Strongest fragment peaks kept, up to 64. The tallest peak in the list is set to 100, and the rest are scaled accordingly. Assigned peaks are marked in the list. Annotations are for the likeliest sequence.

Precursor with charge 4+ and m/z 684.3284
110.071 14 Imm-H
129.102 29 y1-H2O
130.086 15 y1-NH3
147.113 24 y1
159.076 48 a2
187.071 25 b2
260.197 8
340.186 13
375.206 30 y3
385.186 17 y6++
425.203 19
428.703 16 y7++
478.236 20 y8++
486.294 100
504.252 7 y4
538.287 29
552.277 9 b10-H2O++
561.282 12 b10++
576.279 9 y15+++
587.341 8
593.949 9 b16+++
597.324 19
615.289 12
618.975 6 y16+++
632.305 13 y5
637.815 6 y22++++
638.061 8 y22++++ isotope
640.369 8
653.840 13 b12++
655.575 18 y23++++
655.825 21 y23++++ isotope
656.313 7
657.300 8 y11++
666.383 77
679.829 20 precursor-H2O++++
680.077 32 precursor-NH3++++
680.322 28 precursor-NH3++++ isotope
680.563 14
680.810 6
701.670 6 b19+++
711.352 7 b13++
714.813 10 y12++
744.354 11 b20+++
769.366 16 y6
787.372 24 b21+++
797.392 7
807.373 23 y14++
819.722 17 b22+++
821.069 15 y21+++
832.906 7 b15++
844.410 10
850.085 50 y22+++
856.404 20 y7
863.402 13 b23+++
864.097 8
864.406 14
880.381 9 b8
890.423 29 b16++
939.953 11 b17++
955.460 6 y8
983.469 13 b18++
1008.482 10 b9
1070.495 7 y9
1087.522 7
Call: DASGYRTEKLGKDGWDVSHQEPMK
Match confidence: 99%
Mods: none; Mass error: +1.0 ppm; Share of listed intensity explained: 67%; Bonds covered: 17 of 23; Protein match: Non-specific serine/threonine protein kinase (Amuc_1769, B2UMN1); Residues: 476-499; Measured neutral mass: 2733.284 Da; Residues the ladder does not order: G4-E8, G11-K12, G14-W15

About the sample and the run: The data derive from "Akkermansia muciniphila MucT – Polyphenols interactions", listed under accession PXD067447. Sample source (organism): Akkermansia muciniphila ATCC BAA-835. Sample conditions: strain: MucT (ATCC BAA-835); material: cells; medium: basal medium; treatment: vehicle control; time: 12 h. The digestion used trypsin. Instrument: Orbitrap Exploris 480 (fragmentation by HCD).